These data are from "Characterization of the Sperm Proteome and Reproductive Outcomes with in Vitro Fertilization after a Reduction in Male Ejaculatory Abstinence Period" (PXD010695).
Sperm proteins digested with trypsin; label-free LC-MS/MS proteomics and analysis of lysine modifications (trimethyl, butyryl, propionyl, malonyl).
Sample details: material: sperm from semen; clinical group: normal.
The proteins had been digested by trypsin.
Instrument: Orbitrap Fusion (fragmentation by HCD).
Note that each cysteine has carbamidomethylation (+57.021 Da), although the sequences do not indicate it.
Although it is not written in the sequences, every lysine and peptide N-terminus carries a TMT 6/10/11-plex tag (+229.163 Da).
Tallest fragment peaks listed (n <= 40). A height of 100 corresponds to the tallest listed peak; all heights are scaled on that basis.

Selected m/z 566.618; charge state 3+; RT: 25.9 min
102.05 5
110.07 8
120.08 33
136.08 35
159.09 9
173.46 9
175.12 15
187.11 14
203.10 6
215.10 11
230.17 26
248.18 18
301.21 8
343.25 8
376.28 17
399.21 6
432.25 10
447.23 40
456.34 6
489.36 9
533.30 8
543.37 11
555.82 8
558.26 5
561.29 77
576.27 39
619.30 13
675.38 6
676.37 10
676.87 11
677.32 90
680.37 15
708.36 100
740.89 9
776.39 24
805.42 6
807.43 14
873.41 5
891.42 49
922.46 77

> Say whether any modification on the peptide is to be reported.
No, there is none to report.

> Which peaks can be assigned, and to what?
{"y1": 175.12, "y4": 447.23, "y5": 576.27, "y6": 677.32, "y7": 776.39, "y8": 891.42, "b1": 301.21, "b2": 432.25, "b3": 561.29, "b4": 708.36, "b5": 807.43, "b6": 922.46, "y5-H2O": 558.26, "y8-H2O": 873.41, "a3": 533.30, "a4": 680.37, "internal VD-CO": 187.11, "internal VD": 215.10, "E immonium": 102.05, "F immonium": 120.08, "cleaved tag": 230.17}

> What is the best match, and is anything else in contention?
AMEFVDVTESNAR
Assignment confidence: secure, 99%

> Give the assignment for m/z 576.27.
m/z 576.27: y5, the last 5 residues (ESNAR), charge 1+.

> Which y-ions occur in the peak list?
y1, y4, y5, y6, y7 and y8.